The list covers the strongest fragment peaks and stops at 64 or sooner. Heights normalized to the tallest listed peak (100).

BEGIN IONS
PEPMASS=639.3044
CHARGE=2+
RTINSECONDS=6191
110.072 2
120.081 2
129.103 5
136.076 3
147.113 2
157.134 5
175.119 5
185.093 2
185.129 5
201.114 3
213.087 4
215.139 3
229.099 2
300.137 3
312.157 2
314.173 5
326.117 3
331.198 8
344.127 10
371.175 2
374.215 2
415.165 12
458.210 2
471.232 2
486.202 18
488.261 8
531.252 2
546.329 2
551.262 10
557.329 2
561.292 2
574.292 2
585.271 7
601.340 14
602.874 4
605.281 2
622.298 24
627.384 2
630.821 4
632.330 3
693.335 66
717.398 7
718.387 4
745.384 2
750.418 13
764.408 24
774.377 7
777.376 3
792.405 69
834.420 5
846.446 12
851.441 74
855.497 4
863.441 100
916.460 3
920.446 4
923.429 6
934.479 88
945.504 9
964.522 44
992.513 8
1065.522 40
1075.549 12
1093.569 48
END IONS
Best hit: DPMAAVAASMASR
P(correct): 99%
Other contenders: none found
Modified residues: none
Elemental formula: C51H88N16O18S2
Intensity explained: 55%
Backbone bonds with an ion: 8 of 12
From protein: Eukaryotic translation initiation factor 3 subunit E (BN1205_020770, B6KDN0)
Residues: 580-592
Species: Toxoplasma gondii
Neutral mass: 1276.594 Da
Stretches of unproven order: D1-P2, S9-S12
Explained peaks: 175.119 is y1, 551.262 is y5, 622.298 is y6, 693.335 is y7, 792.405 is y8, 863.441 is y9, 934.479 is y10, 1065.522 is y11, 213.087 is b2, 344.127 is b3, 415.165 is b4, 486.202 is b5, 585.271 is b6, 916.460 is y10-H2O, 326.117 is b3-H2O, 185.093 is a2, 458.210 is a5, 229.099 is internal PM, 300.137 is internal PMA, 371.175 is internal PMAA

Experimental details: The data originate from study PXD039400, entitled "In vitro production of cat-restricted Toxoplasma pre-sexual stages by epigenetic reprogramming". Organisms in this study: Homo sapiens and Toxoplasma gondii RH. Experimental condition: strain: RH AP2XII-1 mAID / AP2XI-2 mAID; material: infected human foreskin fibroblast cells; genotype: AP2XII-1 and AP2XI-2 conditional double knockdown (auxin-inducible degron); treatment: indole-3-acetic acid (AP2 depletion); time: 48 h; medium: DMEM with 10% fetal bovine serum. Digestion: trypsin. Spectra were acquired on Q Exactive HF.